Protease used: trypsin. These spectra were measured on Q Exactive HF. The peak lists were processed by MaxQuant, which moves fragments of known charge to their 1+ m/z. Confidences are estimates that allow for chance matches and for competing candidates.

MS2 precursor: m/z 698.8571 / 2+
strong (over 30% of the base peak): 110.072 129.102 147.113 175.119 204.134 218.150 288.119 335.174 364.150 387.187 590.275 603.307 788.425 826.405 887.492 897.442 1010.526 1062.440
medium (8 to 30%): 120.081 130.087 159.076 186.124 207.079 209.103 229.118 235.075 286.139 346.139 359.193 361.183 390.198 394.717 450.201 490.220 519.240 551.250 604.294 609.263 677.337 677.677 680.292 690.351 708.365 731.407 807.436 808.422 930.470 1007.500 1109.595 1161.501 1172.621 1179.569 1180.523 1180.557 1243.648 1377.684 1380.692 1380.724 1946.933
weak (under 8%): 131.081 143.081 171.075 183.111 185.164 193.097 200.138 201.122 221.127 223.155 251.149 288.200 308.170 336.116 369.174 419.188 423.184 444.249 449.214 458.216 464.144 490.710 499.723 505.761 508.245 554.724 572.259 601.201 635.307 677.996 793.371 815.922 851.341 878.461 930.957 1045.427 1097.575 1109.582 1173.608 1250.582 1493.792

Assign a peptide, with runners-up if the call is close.
TGEVIAHVAEGDAK
How sure: near certain

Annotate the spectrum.
y1: 147.11
y2: 218.15
y4: 390.20
y5: 519.24
y6: 590.28
y8: 826.41
y9: 897.44
y10: 1010.53
y10^2: 505.76
y11: 1109.60
b2: 159.08
b3: 288.12
b4: 387.19
b7: 708.37
b8: 807.44
b12: 1179.57
y1-H2O: 129.10
y1-NH3: 130.09
y2-H2O: 200.14
y2-NH3: 201.12
b4-H2O: 369.17
a2: 131.08
a4: 359.19
int(GEV): 286.14
int(AHV): 308.17
imm H: 110.07

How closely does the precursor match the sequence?
The m/z should be 698.8570 in theory, so the error is +0.2 ppm.

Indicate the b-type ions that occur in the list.
b2, b3, b4, b7, b8 and b12.